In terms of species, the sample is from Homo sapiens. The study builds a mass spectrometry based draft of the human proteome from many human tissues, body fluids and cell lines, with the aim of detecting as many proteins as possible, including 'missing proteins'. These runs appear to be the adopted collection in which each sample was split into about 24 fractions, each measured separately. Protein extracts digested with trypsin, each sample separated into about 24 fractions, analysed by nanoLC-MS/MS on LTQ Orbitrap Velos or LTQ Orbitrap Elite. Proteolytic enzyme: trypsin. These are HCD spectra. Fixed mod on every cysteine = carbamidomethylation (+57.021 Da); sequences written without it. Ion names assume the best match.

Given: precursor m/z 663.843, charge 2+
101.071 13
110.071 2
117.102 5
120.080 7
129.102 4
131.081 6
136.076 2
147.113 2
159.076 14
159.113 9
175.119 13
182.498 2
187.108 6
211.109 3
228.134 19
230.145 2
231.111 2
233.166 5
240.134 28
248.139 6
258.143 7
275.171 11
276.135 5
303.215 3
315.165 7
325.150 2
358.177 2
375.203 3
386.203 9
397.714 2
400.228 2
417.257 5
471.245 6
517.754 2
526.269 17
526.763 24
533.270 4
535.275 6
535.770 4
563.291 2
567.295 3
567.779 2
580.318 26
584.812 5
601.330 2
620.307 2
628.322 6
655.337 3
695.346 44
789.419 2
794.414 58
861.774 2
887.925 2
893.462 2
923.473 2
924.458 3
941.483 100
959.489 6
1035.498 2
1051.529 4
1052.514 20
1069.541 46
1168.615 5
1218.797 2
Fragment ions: 175.119 y1 | 303.215 y2 | 417.257 y3 | 580.318 y4 | 695.346 y5 | 794.414 y6 | 397.714 y6^2 | 941.483 y7 | 471.245 y7^2 | 1069.541 y8 | 535.275 y8^2 | 1168.615 y9 | 584.812 y9^2 | 628.322 y10^2 | 159.076 b2 | 258.143 b3 | 386.203 b4 | 533.270 b5 | 400.228 y3-NH3 | 563.291 y4-NH3 | 923.473 y7-H2O | 924.458 y7-NH3 | 1051.529 y8-H2O | 1052.514 y8-NH3 | 526.269 y8-H2O^2 | 526.763 y8-NH3^2 | 240.134 b3-H2O | 567.779 b10-H2O^2 | 131.081 a2 | 159.113 int. SV-CO | 187.108 int. SV | 228.134 int. VQ | 248.139 int. QF-CO | 276.135 int. QF | 315.165 int. SVQ | 375.203 int. VQF | 101.071 immonium Q | 120.080 immonium F | 136.076 immonium Y
Hits:
#1 ASVQFVDYNKR (99%)
PTMs: none
Elemental formula: C59H91N17O18
Calculated monoisotopic mass: 1325.6728 Da
Matched intensity: 88%
Bonds covered: 10 of 10
Taxon: Homo sapiens
Residues the ladder does not order: none